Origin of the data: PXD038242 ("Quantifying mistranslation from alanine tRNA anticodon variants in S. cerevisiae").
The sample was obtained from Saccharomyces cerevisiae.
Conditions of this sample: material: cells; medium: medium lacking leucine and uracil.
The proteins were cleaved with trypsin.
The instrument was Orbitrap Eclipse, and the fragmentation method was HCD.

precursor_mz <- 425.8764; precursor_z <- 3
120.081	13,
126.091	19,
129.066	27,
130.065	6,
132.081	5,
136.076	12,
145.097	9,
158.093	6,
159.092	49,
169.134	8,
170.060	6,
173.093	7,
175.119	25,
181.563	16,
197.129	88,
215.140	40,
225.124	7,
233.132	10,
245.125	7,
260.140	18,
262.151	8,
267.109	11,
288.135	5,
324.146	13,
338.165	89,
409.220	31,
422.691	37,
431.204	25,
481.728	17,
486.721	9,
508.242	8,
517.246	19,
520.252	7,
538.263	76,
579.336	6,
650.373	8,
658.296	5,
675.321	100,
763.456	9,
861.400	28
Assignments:
mz,ion
675.321,y5
338.165,y5 2+
538.263,y4
159.092,imm(W)
215.140,a2
422.691,y6-NH3 2+
409.220,y3
861.400,y6
431.204,y6 2+
175.119,y1
517.246,y8 2+
260.140,int. TW-CO
481.728,y7 2+
324.146,int. WH
120.081,imm(F)
267.109,int. HE
145.097,int. AT-CO
508.242,y8-H2O 2+
262.151,y2
520.252,y4-H2O
225.124,b2-H2O
173.093,int. AT
245.125,y2-NH3
158.093,y1-NH3
288.135,int. TW
658.296,y5-NH3
Rank 1: EIATWHEFSR [0.99]
Matched intensity: 74%
Bonds covered: 8 of 9
Protein match: Elongator complex protein 2 (ELP2, P42935)
Location: 425-434
Order not fixed by the main ion series: E1-I2